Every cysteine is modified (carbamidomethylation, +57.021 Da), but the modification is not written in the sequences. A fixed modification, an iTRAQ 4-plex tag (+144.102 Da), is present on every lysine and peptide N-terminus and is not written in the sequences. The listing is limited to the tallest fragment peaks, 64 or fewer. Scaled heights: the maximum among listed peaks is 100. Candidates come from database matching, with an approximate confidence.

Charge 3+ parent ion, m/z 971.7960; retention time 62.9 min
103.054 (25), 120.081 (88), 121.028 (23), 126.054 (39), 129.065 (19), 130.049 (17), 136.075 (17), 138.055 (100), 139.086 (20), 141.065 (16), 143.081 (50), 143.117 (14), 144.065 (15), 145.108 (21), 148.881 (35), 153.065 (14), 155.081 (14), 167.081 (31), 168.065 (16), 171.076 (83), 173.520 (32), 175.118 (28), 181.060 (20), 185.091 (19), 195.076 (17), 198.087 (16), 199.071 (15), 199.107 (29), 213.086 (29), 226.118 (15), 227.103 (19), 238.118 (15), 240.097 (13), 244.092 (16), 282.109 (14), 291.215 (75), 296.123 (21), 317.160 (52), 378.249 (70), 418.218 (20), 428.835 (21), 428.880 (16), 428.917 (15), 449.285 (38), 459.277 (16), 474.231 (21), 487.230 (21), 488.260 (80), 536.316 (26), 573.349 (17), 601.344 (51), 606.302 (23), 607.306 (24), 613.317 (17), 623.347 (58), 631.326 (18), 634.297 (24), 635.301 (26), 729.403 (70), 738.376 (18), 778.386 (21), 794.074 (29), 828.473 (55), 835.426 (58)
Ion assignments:
- imm(F), 120.081
- b3, 488.260
- y1, 291.215
- y2, 378.249
- b5, 729.403
- y5, 623.347
- y7, 835.426
- b6, 828.473
- b4, 601.344
- y3, 449.285
- y4, 536.316
- cleaved tag, 145.108
- y7++, 418.218
- y6, 738.376
- a4, 573.349
- internal DGA, 244.092
Rank 1: QSQIQVFEDGADTTSPETPDSSASK (confidence 90%)
PTMs: only the fixed ones
Molecular formula: C116[13C]6H193N31[15N]2O49
Calculated mass: 2912.3767 Da
Mass error: -3.6 ppm
Intensity explained: 39%
Cleavages seen: 11 of 24
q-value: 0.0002
Source protein: Dynactin subunit 1 (DCTN1, Q14203)
Location: 91-115
Organism: Homo sapiens
Stretches of unproven order: Q1-Q3, F7-T18

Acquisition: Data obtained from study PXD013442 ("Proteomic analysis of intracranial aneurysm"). Sample: Homo sapiens. Recorded for this sample: material: brain vessel tissue; groups in itraq mix: control and three intracranial aneurysm subgroups (pooled). Protein digestion was performed with trypsin. Which instrument and fragmentation? LTQ Orbitrap and HCD.